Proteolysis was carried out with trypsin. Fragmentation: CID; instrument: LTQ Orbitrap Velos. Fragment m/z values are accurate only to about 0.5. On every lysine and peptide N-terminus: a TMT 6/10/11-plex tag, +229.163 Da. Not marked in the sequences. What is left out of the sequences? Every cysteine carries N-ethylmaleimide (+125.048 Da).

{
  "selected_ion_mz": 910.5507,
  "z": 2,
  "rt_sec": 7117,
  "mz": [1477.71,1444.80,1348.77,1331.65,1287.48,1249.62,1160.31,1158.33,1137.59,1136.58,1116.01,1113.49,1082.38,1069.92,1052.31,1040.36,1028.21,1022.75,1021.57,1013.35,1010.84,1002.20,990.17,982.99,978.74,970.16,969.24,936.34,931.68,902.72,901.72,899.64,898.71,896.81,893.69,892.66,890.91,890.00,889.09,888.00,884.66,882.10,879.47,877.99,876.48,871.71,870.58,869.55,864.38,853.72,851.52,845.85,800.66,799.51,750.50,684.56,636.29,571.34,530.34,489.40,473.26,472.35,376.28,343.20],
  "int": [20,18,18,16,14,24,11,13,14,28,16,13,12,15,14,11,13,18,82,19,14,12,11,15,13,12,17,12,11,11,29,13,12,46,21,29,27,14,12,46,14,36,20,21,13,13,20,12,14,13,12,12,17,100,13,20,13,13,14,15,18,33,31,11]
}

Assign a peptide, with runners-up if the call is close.
LEVLDLGTNFIK, almost certain, 99%

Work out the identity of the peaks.
799.51  b5
1021.57  y7
472.35  b2
376.28  y1
901.72  parent-H2O++
1136.58  y8
1249.62  y9
684.56  b4
1477.71  y11
1348.77  y10
1022.75  y7 isotope
1444.80  b11
800.66  b5 isotope
1331.65  b10
489.40  y2
1137.59  y8 isotope
571.34  b3
750.50  y4
636.29  y3
851.52  y5
343.20  b1

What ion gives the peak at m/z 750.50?
m/z 750.50 is due to y4, that is, the last 4 residues (NFIK), charge 1+.

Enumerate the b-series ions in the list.
b1, b2, b3, b4, b5, b10 and b11.